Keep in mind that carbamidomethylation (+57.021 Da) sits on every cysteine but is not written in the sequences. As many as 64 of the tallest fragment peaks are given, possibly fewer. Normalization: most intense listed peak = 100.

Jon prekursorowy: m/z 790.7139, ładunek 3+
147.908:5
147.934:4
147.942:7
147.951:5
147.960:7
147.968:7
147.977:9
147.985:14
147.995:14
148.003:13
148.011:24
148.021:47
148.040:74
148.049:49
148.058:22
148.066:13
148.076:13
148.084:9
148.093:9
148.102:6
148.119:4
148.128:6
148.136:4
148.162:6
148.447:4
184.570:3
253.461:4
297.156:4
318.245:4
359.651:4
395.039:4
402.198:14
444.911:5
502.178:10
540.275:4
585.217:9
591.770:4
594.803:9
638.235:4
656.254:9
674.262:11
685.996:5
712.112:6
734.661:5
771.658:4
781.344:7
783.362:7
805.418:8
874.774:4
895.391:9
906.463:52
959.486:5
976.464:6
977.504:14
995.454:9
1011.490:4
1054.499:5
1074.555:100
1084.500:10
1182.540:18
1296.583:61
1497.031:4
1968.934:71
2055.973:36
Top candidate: VSQSPSK(+8)DSEENPATEER(+10)PEK(+8) (90%)
Mods: a heavy SILAC label on K7, a heavy SILAC label on R18 and a heavy SILAC label on K21; Calculated monoisotopic mass: 2369.1193 Da; Matched intensity: 46%; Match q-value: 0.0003; Source protein: Syntaxin-18 (STX18, Q9P2W9); Taxon: Homo sapiens; Precursor neutral mass: 2369.120 Da; Stretches of unproven order: V1-Q3, P5-E11, E16-R18, P19-K21
Ions assigned: 805.418 y6 | 906.463 y7 | 977.504 y8 | 1074.555 y9 | 594.803 y10²⁺ | 1968.934 y17 | 2055.973 y18 | 685.996 y18³⁺ | 402.198 b4 | 1182.540 b11 | 591.770 b11²⁺ | 1296.583 b12 | 783.362 b15²⁺ | 995.454 b18²⁺ | 959.486 y8-H2O | 976.464 y17-NH3²⁺ | 297.156 b3-H2O

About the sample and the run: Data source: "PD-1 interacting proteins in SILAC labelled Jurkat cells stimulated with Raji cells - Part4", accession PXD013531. The sample was sourced from Homo sapiens. The study identifies proteins that interact with PD-1 in Jurkat T cells expressing Twin-Strep-tagged PD-1 after contact with SILAC heavy-labelled Raji B cells, expressing or lacking PD-L1, that present the superantigen SEE. Cells were analysed before stimulation and after 2 min of stimulation, in three independent replicates. Recorded for this sample: strain: Jurkat T cells with heavy-labelled Raji B cells; material: PD-1-OST affinity-purified complexes from cell lysate; extract: Strep-Tactin affinity purification. The proteins had been digested by trypsin. Acquisition instrument: Orbitrap Fusion Lumos. The peak lists were processed by MaxQuant, which moves fragments of known charge to their 1+ m/z.